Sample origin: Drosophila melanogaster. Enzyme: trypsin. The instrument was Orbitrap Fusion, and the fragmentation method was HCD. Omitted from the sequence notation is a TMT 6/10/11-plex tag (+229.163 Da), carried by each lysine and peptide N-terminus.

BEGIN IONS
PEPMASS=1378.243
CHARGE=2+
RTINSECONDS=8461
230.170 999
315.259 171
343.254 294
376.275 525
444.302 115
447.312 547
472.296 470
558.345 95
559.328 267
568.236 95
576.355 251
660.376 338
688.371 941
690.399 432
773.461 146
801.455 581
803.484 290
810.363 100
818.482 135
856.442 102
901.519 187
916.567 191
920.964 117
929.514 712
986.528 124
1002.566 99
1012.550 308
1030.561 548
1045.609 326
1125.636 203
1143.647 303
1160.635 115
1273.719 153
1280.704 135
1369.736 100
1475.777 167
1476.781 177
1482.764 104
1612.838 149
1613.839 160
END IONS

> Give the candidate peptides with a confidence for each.
- LESELQTLHSDLDELLNEAK - 99%

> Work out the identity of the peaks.
  230.170 intact tag
  688.371 b4
  929.514 b6
  801.455 b5
  1030.561 b7
  447.312 y2
  376.275 y1
  472.296 b2
  690.399 y4
  660.376 a4
  1045.609 y7
  1012.550 b7-H2O
  1143.647 b8
  343.254 b1
  803.484 y5
  559.328 b3
  576.355 y3
  1125.636 b8-H2O
  916.567 y6
  901.519 a6
  1476.781 y11 iso1
  315.259 a1
  1475.777 y11
  1613.839 y12 iso1
  1273.719 y9
  1612.838 y12
  773.461 a5
  1280.704 b9
  444.302 a2
  1160.635 y8
  1482.764 b11
  1369.736 precursor-NH3(2+)
  1002.566 a7
  558.345 y3-H2O

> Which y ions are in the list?
y1, y2, y3, y4, y5, y6, y7, y8, y9, y11 and y12.

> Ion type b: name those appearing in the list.
b1, b2, b3, b4, b5, b6, b7, b8, b9 and b11.

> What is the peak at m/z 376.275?
At m/z 376.275 the ion is y1, which denotes the last residue (K), charge 1+.